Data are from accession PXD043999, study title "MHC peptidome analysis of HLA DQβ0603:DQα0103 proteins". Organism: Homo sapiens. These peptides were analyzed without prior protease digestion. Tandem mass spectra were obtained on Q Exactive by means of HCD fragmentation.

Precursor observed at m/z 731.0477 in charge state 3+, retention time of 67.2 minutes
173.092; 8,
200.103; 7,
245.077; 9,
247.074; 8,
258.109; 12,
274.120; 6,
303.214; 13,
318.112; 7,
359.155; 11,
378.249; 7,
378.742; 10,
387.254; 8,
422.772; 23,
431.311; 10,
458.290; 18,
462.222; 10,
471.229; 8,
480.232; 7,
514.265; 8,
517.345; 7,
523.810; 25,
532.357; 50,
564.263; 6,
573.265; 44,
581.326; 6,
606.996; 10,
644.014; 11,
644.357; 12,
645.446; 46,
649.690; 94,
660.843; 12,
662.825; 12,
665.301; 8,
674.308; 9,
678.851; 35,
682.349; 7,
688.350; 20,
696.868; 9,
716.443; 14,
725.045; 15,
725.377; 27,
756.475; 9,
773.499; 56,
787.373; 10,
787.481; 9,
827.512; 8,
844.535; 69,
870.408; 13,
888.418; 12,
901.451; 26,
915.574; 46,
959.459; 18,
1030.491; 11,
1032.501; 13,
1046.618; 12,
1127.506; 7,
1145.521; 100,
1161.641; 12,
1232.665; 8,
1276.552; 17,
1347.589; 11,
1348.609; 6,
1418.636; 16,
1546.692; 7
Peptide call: EDLRSWTAADMAAQITKRK, probability 99%
Chemical formula: C93H155N29O30S; Calculated monoisotopic mass: 2190.1215 Da; Precursor mass error: -0.1 ppm; Share of listed intensity explained: 82%; Bond coverage: 14 of 18; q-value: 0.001
Annotated peaks: {"y2": 303.214, "y3": 431.311, "y4": 532.357, "y5": 645.446, "y6": 773.499, "y6²⁺": 387.254, "y7": 844.535, "y7²⁺": 422.772, "y8": 915.574, "y8²⁺": 458.290, "y9": 1046.618, "y9²⁺": 523.810, "y10": 1161.641, "y10²⁺": 581.326, "y11": 1232.665, "y17³⁺": 649.690, "b2": 245.077, "b4": 514.265, "b6": 787.373, "b7": 888.418, "b8": 959.459, "b8²⁺": 480.232, "b9": 1030.491, "b10": 1145.521, "b10²⁺": 573.265, "b11": 1276.552, "b12": 1347.589, "b12²⁺": 674.308, "b13": 1418.636, "b14": 1546.692, "y6-NH3": 756.475, "y6-H2O²⁺": 378.249, "y6-NH3²⁺": 378.742, "y7-NH3": 827.512, "b7-H2O": 870.408, "b8-H2O²⁺": 471.229, "b10-H2O": 1127.506, "b10-H2O²⁺": 564.263, "b12-H2O²⁺": 665.301, "prec-H2O³⁺": 725.045, "prec-NH3³⁺": 725.377, "internal-TA": 173.092, "internal-AQ": 200.103, "internal-DM": 247.074, "internal-AAD": 258.109, "internal-SW": 274.120, "internal-ADM": 318.112, "internal-TAAD": 359.155}